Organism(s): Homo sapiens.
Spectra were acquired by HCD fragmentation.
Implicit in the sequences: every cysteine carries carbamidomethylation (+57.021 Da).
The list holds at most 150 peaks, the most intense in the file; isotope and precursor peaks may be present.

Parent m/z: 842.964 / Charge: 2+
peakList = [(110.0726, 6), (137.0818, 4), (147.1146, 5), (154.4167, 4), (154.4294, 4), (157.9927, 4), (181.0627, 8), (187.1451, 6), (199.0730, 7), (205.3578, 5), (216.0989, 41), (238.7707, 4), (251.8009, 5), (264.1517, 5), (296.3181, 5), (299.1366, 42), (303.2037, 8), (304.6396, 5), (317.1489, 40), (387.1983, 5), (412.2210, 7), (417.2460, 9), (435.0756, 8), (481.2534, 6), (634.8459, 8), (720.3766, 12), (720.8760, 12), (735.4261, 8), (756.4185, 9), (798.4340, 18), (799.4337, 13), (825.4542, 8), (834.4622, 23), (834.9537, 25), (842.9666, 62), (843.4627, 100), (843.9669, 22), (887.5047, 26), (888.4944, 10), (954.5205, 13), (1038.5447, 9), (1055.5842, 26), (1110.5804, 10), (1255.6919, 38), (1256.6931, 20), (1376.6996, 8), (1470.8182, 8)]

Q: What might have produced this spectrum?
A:
#1 SQTISLTRPFHNGVK - 99%

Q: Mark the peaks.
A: 110.0726 [H immonium], 147.1146 [y1], 199.0730 [b2-NH3], 216.0989 [b2], 299.1366 [b3-H2O], 303.2037 [y3], 317.1489 [b3], 412.2210 [b4-H2O], 417.2460 [y4], 634.8459 [b11(2+)], 720.3766 [b13(2+)], 720.8760 [b13(2+) isotope], 735.4261 [y13(2+)], 798.4340 [y7], 799.4337 [y7 isotope], 834.4622 [precursor-NH3(2+)], 842.9666 [precursor(2+)], 843.4627 [precursor(2+) isotope], 843.9669 [precursor(2+) 2nd isotope], 887.5047 [b8], 954.5205 [y8], 1038.5447 [y9-NH3], 1055.5842 [y9], 1255.6919 [y11], 1256.6931 [y11 isotope]

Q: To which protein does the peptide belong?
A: Enhancer of mRNA-decapping protein 3 (EDC3, Q96F86), residues 32 to 46.